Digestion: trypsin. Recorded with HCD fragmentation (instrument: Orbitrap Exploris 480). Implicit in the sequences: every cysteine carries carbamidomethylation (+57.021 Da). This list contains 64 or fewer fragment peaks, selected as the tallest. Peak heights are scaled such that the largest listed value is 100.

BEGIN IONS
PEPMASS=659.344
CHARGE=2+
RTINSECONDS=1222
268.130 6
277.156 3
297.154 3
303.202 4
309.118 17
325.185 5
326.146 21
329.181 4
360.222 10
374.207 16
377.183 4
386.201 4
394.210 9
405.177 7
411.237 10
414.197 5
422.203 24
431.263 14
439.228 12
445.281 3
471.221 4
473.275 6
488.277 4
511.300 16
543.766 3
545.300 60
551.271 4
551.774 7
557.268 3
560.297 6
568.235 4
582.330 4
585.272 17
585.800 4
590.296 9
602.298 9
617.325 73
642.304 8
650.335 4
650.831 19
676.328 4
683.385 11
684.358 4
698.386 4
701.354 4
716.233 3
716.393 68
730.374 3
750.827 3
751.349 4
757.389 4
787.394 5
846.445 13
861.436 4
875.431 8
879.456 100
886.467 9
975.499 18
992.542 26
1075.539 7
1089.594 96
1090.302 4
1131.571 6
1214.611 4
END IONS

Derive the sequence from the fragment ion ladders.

The precursor ion (m/z 659.344, charge 2+) has a neutral mass of 1316.673 Da.

y ions: C-terminus first, starting mass water plus a proton (19.018):
y(n) 303.202: +284.184 = possibly K + R
y(n) 360.222: +57.020 = G
y(n) 431.263: +71.041 = A
y(n) 560.297: +129.034 = E
y(n) 617.325: +57.028 = G
y(n) 716.393: +99.068 = V
y(n) 879.456: +163.063 = Y
y(n) 992.542: +113.086 = L/I
y(n) 1089.594: +97.052 = P
From the final y ion to the full peptide (MH+): 228.09 = possibly M + P, or N + N

b series, N-terminal residue first, counted from a proton (1.007):
b(n) 326.146: +325.139 = an open gap
b(n) 439.228: +113.082 = L/I
b(n) 602.298: +163.070 = Y
b(n) 701.354: +99.056 = V

Combined: {228.09}PLYVGEAG{284.184}. These steps give only the mass of each gap. Leu and Ile weigh the same, so both are written L.

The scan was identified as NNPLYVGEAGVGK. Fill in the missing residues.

228.09 = NN (calculated 228.086)
284.184 = VGK (calculated 284.185)
Its calculated mass is 1316.672 Da, and the precursor gives 1316.673.

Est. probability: 99%
Marked peaks: 277.156 [int(LY)]; 303.202 [y3]; 309.118 [b3-17]; 325.185 [int(NPL)]; 326.146 [b3]; 360.222 [y4]; 374.207 [int(PLY)]; 411.237 [a4]; 422.203 [b4-17]; 431.263 [y5]; 439.228 [b4]; 473.275 [int(PLYV)]; 545.300 [y11^2]; 560.297 [y6]; 585.272 [b5-17]; 602.298 [b5]; 617.325 [y7]; 650.335 [precursor-18^2]; 650.831 [precursor-17^2]; 698.386 [y8-18]; 701.354 [b6]; 716.393 [y8]; 879.456 [y9]; 992.542 [y10]; 1089.594 [y11]